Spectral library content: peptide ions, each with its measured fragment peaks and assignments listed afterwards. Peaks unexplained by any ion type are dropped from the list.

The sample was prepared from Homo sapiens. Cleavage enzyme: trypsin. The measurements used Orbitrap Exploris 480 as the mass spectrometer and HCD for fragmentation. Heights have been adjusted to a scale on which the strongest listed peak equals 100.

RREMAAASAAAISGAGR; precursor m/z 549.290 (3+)
157.109 (11) b2^2+
158.093 (16) y1-17
173.129 (10) int. IS-28
175.119 (38) y1
201.124 (9) int. IS
215.114 (12) y2-17
221.631 (23) b3^2+
322.670 (10) b5^2+
358.186 (21) b6^2+
360.199 (26) y4
393.704 (19) b7^2+
428.217 (16) b8-18^2+
428.711 (12) b8-17^2+
437.220 (38) b8^2+
447.231 (100) y5
464.230 (12) b9-17^2+
472.739 (66) b9^2+
499.750 (10) b10-17^2+
508.259 (81) b10^2+
543.286 (20) p-18^3+
543.776 (86) b11^2+
560.314 (65) y6
600.318 (17) b12^2+
631.351 (80) y7
635.315 (15) b13-17^2+
643.834 (18) b13^2+
672.345 (15) b14^2+
698.344 (13) b6-17
702.390 (67) y8
745.383 (15) y16^2+
769.372 (12) b7-17
773.430 (27) y9
856.414 (10) b8-17
860.459 (23) y10
1086.551 (9) b11
ID confidence: confident

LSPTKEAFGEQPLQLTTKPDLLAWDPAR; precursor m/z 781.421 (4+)
120.081 (100) imm F
159.092 (17) imm W
173.129 (32) a2
175.119 (23) y1
183.149 (26) int. PL-28
199.109 (16) int. PT
201.124 (29) b2
211.144 (13) int. PL
230.151 (15) int. TK
339.203 (29) int. QPL
343.209 (96) y3
458.242 (18) y4
644.313 (30) y5
715.355 (43) y6
742.397 (16) y13^2+
798.942 (14) y14^2+
828.436 (18) y7
854.464 (17) y15-17^2+
862.972 (18) y15^2+
874.456 (20) b8
941.525 (12) y8
968.040 (40) y17^2+
1060.540 (13) b10
1153.602 (83) y10
1188.587 (18) b11
1382.742 (13) y12
ID confidence: confident